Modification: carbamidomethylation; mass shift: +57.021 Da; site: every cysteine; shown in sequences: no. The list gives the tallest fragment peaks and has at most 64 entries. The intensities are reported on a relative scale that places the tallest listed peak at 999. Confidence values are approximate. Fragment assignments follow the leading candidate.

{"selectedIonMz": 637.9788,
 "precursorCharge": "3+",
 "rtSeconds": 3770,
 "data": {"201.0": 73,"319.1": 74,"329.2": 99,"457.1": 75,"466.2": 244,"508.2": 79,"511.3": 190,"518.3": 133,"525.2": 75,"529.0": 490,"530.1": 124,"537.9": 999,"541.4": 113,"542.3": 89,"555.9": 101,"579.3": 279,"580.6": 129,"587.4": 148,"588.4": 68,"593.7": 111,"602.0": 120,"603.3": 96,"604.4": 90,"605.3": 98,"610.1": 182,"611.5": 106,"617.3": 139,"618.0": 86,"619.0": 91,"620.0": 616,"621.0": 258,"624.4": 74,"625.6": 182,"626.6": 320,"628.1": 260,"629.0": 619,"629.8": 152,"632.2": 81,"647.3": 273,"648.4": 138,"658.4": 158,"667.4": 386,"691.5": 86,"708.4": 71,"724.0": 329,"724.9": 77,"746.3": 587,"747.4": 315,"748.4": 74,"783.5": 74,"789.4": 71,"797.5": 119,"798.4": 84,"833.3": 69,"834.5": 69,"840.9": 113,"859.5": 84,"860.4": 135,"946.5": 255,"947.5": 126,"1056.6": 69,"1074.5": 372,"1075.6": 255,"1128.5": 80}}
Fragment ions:
319.1  y3 +SGR
466.2  y4 +F
579.3  y5 +I
708.4  y6 +E
605.3  y16^3
667.4  b12^2
724.0  b13^2 +I
797.5  b14^2 +F
840.9  b15^2 +S
658.4  b12-18^2
860.4  b16-18^2
632.2  precursor-18^3
Possible identities:
1. VGEVAHEAFYTEIFSGR - 90%
Chemical formula: C87H126N22O27
Mass error: -0.9 ppm
Share of listed intensity explained: 18%

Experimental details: For digestion, trypsin was used. Fragmented using CID. Fragment masses are of low resolution, good to about 0.5 m/z.